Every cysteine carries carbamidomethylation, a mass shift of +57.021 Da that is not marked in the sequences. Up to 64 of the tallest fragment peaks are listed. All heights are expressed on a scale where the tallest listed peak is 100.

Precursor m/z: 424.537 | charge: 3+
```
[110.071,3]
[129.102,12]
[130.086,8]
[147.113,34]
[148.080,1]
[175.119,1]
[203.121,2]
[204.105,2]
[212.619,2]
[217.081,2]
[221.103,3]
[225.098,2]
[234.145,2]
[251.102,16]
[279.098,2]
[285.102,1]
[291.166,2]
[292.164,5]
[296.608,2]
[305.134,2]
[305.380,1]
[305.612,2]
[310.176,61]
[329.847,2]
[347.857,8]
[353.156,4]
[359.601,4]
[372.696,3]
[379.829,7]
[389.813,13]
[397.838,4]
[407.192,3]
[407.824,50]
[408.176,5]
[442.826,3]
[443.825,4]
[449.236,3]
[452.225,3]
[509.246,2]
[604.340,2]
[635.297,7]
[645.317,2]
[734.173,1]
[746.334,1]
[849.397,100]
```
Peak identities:
imm. H	110.071
y1-H2O	129.102
y1-NH3	130.086
y1	147.113
b2	225.098
y2	234.145
y3	291.166
b3	353.156
y5	449.236
b4	452.225
b5	509.246
y7	635.297
y8-NH3	746.334
Assignment: HSQVGQGESAGSK (high)
Modifications: none
Formula: C50H82N18O21
Monoisotopic mass: 1270.5902 Da
Share of listed intensity explained: 21%
Backbone bonds with an ion: 9 of 12
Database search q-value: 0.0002
From protein: Filaggrin (FLG, P20930)
Organism: Homo sapiens
Measured neutral mass: 1270.589 Da
Order taken from the database: H1-S2, G7-E8, S9-A10

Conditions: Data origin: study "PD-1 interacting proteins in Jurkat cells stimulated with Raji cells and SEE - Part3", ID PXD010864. The material is from Homo sapiens. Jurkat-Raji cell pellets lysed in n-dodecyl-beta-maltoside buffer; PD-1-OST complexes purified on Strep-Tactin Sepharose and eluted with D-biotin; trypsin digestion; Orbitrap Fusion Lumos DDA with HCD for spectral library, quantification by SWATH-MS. Sample conditions: strain: Jurkat T cells with Raji B cells; material: cell lysate; extract: Strep-Tactin affinity purification of PD-1 complexes. Digestion was done with trypsin. The spectra were recorded on Orbitrap Fusion Lumos. Multiply charged fragments may be listed at their singly charged m/z, since the data were charge-deconvoluted.